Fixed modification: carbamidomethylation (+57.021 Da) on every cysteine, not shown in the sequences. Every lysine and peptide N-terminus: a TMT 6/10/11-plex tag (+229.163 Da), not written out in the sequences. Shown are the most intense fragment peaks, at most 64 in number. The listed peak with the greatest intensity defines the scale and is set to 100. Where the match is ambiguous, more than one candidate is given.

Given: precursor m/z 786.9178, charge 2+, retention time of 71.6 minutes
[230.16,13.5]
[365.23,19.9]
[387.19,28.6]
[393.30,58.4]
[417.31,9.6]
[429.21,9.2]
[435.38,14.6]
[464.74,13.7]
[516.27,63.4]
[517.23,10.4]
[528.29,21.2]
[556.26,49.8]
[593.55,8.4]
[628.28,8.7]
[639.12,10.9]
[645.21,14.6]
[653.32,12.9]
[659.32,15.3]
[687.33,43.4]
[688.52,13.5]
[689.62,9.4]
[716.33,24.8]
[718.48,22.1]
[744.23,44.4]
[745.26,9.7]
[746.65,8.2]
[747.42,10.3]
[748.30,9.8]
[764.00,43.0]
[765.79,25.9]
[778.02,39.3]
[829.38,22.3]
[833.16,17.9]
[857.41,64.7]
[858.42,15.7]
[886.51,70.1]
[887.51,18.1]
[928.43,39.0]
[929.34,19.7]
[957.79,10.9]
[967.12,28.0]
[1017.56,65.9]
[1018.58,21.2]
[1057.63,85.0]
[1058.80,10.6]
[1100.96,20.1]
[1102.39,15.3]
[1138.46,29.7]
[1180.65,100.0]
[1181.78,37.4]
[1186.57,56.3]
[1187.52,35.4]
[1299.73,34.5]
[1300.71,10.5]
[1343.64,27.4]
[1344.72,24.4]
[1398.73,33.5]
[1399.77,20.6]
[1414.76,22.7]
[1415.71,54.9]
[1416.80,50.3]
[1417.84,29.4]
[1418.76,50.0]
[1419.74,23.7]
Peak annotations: y3 at 387.19, y4 at 516.27, y8 at 886.51, y9 at 1017.56, y10 at 1180.65, b1 at 393.30, b2 at 556.26, b3 at 687.33, b4 at 744.23, b5 at 857.41, b6 at 928.43, b7 at 1057.63, b8 at 1186.57, b9 at 1299.73, b10 at 1398.73, a1 at 365.23, a2 at 528.29, a3 at 659.32, y6 or a4 at 716.33, y7 or a5 at 829.38, precursor-H2O++ at 778.02, y4 isotope at 517.23, b3 isotope at 688.52, b4 isotope at 745.26, b5 isotope at 858.42, y8 isotope at 887.51, b6 isotope at 929.34, y9 isotope at 1018.58, b7 isotope at 1058.80, y10 isotope at 1181.78, b8 isotope at 1187.52, b9 isotope at 1300.71, b10 isotope at 1399.77
Suggested sequence: YYMGLAEELVR (confident, 99%)
Modifications: only the fixed ones | Molecular formula: C69[13C]4H114N15[15N]O20S | Mass error: -0.6 ppm | Explained intensity: 65% | Backbone bonds with an ion: 10 of 10 | Protein: Pyruvate carboxylase, mitochondrial (PC, P11498) | Protein's organism: Homo sapiens | Observed mass: 1571.821 Da | Specificity: one end was not made by the enzyme

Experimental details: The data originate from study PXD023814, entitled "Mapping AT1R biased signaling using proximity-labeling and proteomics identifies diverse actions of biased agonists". Organism of origin: Homo sapiens. Sample conditions: material: cells (streptavidin-enriched proximity-labeled proteins); genotype: doxycycline-inducible AT1R-APEX overexpression; extract: biotin-streptavidin enrichment; method: TMT multiplexed labeling, Orbitrap. The proteins had been digested by trypsin. Tandem mass spectra were obtained by CID. Fragment masses are of low resolution, good to about 0.5 m/z.